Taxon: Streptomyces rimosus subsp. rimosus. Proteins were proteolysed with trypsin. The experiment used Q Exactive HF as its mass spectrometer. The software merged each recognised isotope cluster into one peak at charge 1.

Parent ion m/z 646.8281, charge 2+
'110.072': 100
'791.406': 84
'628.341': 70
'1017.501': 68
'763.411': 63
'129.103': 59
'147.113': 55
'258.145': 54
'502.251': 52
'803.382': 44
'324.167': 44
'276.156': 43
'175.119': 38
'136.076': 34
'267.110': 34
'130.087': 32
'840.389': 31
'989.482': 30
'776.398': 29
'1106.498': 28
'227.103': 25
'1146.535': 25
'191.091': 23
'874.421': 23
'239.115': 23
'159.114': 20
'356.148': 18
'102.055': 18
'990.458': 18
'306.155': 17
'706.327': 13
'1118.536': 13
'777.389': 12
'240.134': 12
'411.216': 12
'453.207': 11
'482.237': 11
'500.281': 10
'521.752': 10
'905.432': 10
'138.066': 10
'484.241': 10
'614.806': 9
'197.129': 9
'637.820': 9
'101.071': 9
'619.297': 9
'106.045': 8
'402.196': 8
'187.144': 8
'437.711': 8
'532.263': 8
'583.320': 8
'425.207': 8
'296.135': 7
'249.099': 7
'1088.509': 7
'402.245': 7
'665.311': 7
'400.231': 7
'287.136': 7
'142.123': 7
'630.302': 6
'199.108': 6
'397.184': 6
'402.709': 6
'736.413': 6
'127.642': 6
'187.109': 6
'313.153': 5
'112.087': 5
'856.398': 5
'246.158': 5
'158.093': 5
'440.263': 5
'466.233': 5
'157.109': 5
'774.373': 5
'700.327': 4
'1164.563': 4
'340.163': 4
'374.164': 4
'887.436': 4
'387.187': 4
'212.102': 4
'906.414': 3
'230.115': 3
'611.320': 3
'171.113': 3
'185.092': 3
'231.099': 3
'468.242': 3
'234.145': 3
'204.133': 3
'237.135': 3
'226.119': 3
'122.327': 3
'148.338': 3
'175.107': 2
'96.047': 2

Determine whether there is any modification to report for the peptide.
Nope.

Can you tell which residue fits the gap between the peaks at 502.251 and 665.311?
Gap 163.060: tyrosine (Y), residue mass 163.063.

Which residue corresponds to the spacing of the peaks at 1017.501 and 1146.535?
Peak-to-peak difference 129.034; matches glutamate (E), residue mass 129.043.

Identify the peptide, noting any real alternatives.
  RLTEQYPEEK: confident, 99%

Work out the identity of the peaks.
101.071 imm. Q, 102.055 imm. E, 112.087 imm. R-17, 129.103 y1-18, 130.087 y1-17, 136.076 imm. Y, 147.113 y1, 258.145 y2-18, 276.156 y2, 356.148 int(PEE), 387.187 y3-18, 484.241 y4-18, 500.281 b4, 502.251 y4, 611.320 b5-17, 628.341 b5, 637.820 prec-18(2+), 665.311 y5, 763.411 a6, 774.373 b6-17, 791.406 b6, 1017.501 b8, 1118.536 y9-18, 1146.535 b9

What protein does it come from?
NADH-quinone oxidoreductase subunit I (nqo7, A0ABY3Z3C6), residues 22 to 31.

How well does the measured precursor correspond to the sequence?
With a calculated m/z of 646.8277, the error comes to +0.6 ppm.